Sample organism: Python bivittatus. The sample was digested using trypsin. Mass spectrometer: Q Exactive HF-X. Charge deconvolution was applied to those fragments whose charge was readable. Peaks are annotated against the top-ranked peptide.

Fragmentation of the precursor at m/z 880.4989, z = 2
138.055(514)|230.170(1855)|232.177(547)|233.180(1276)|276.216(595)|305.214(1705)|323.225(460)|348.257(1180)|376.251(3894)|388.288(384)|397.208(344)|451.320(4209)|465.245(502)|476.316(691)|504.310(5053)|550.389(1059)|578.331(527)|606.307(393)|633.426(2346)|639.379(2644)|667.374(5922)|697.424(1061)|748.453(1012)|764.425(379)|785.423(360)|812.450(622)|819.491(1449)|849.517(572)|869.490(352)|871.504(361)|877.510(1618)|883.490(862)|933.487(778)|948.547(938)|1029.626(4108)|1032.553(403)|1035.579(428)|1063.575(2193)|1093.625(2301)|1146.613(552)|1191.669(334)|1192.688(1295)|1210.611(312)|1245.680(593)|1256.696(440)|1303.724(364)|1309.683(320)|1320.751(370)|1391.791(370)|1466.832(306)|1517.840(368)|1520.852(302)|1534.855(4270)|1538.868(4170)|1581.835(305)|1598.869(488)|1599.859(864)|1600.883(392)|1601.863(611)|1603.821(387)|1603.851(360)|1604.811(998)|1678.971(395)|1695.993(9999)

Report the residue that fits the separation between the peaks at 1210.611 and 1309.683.
The two peaks differ by 99.072; this matches valine (V), residue mass 99.068.

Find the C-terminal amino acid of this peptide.
K, that is, lysine.

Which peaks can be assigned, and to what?
305.214 → intact tag
348.257 → a1
376.251 → b1
397.208 → internal PIAD
451.320 → y1
476.316 → a2
504.310 → b2
550.389 → y2
633.426 → y3-64
639.379 → a3
667.374 → b3
697.424 → y3
748.453 → y4-64
764.425 → b4
812.450 → y4
819.491 → y5-64
849.517 → a5
877.510 → b5
883.490 → y5
948.547 → b6
1029.626 → y7-64
1035.579 → a7
1063.575 → b7
1093.625 → y7
1146.613 → b8-64
1192.688 → y8-64
1210.611 → b8
1245.680 → b9-64
1256.696 → y8
1309.683 → b9
1320.751 → y9-64

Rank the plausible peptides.
(tmtpro)-AQYPIADM(ox)VK(tmtpro)
Estimated confidence: 0.99
Other possibilities: none

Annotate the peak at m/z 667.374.
The identity of the m/z 667.374 peak is b3: the first 3 residues (AQY), charge 1+.

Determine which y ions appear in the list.
y1, y2, y3, y4, y5, y7 and y8.

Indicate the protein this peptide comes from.
NAD(P) transhydrogenase, mitochondrial (LOC103052898, A0A9F2NHG5), residues 936 to 945.

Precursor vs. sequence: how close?
Expected m/z 880.4990; deviation -0.2 ppm.